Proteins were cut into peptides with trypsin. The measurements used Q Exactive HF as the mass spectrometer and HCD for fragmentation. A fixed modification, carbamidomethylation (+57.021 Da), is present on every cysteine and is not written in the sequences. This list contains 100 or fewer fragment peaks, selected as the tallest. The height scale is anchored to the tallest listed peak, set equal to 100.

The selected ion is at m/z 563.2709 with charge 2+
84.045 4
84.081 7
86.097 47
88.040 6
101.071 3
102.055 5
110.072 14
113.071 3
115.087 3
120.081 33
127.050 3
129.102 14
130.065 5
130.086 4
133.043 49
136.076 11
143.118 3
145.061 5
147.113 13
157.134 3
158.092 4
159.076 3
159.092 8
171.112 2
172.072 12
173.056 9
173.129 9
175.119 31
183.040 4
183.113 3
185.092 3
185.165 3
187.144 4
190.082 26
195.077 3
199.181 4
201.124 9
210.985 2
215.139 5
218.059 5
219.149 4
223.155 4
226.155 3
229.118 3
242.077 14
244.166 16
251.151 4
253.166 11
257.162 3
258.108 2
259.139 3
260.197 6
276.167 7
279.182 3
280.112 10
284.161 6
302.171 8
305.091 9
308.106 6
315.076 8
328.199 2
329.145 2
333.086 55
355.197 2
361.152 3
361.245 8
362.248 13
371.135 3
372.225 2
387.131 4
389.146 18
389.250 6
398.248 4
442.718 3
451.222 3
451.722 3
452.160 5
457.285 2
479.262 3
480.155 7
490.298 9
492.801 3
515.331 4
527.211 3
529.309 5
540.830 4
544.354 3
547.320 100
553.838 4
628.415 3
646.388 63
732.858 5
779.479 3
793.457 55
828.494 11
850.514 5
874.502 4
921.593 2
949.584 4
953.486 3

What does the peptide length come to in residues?
Its length is 10 residues.

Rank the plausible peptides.
DGCFVGTLTR
Confidence in the match: confident, 99%

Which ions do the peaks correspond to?
L/I immonium (86.097), a1 (88.040), F immonium (120.081), C(cam) immonium (133.043), a2 (145.061), y1-NH3 (158.092), internal GT (159.076), b2 (173.056), y1 (175.119), internal TL-CO (187.144), internal TL (215.139), internal GC (218.059), y2-NH3 (259.139), y2 (276.167), internal CF-CO (280.112), a3 (305.091), internal CF (308.106), b3-H2O (315.076), b3 (333.086), y3-NH3 (372.225), y3 (389.250), a4 (452.160), b4 (480.155), y4 (490.298), y5-H2O (529.309), y5 (547.320), y6 (646.388), y7 (793.457), y8 (953.486)

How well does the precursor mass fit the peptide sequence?
Referenced to the computed m/z of 563.2715, the error is -1.1 ppm.

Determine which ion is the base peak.
The m/z 547.320 peak is y5, meaning the last 5 residues (GTLTR), charge 1+.

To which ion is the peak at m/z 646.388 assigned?
m/z 646.388 represents y6, namely the last 6 residues (VGTLTR), charge 1+.

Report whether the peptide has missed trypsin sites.
Missed cleavages: none.